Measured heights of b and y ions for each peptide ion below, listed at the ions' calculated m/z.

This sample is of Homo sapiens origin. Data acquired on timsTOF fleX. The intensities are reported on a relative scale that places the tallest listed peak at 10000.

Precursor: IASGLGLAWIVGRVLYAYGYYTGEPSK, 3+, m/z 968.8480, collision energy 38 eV
756.356 3950 <y13++>
781.373 1235 <y7>
835.493 8022 <b16++>
869.488 3579 <b9>
871.012 4197 <b17++>
883.941 5801 <y15++>
912.452 6421 <y16++>
944.436 5063 <y8>
952.543 5186 <b18++>
961.986 6543 <y17++>
981.054 9258 <b19++>
982.572 7158 <b10>
1001.457 3457 <y9>
1018.528 6792 <y18++>
1062.586 3579 <b20++>
1081.641 2964 <b11>
1111.568 7529 <y19++>
1164.521 8149 <y10>
1223.152 6172 <b23++>
1232.139 10000 <y22++>
1235.558 4814 <y11>
1669.979 3086 <b16>

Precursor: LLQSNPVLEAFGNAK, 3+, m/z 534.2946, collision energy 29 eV
736.362 10000 <y7>
744.396 4622 <y14++>
849.446 6133 <y8>
994.557 944 <b9>
1045.568 1887 <y10>

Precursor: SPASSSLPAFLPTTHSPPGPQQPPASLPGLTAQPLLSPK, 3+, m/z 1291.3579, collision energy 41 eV
853.514 1692 <y8>
945.468 5537 <b10>
1058.552 10000 <b11>
1269.635 4307 <b26++>
1357.700 7847 <b14>